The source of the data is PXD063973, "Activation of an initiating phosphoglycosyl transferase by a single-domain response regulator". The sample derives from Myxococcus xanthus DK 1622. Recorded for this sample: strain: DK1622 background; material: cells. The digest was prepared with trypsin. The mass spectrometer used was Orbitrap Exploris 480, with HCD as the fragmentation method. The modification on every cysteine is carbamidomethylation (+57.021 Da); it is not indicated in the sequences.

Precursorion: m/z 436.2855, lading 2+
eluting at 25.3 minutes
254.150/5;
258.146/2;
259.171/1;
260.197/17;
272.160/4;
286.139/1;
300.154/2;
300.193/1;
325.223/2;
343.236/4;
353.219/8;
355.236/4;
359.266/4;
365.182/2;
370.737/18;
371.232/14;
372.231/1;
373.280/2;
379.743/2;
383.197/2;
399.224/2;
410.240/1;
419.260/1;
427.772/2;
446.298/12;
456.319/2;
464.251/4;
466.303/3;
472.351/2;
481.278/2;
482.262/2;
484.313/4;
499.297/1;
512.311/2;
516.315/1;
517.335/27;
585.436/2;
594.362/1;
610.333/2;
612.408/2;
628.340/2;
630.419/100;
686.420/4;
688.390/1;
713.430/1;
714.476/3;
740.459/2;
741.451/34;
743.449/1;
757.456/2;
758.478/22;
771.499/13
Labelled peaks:
260.197 y2 +LK
359.266 y3 +V
446.298 y4 +S
517.335 y5 +A
259.171 y5^2
630.419 y6 +L
758.478 y7 +Q
379.743 y7^2
355.236 b3 +LQL
612.408 y6-H2O
741.451 y7-NH3
370.737 y7-H2O^2
371.232 y7-NH3^2
594.362 b6-H2O
427.772 p-NH3^2
254.150 internal LAS-H2O
258.146 internal ASV
272.160 internal LAS
300.193 internal SVL
Suggested sequence: LQLASVLK
How sure: 0.99
Modifications: none | Elemental formula: C40H74N10O11 | Theoretical neutral mass: 870.5539 Da | Precursor mass error: +3.0 ppm | Matched intensity: 76% | Bond coverage: 6 of 7 | Protein: Twitching mobility protein (pilT, Q1DAU3) | Protein positions: 278-285 | Species: Myxococcus xanthus | Order not shown by the fragments: L7-K8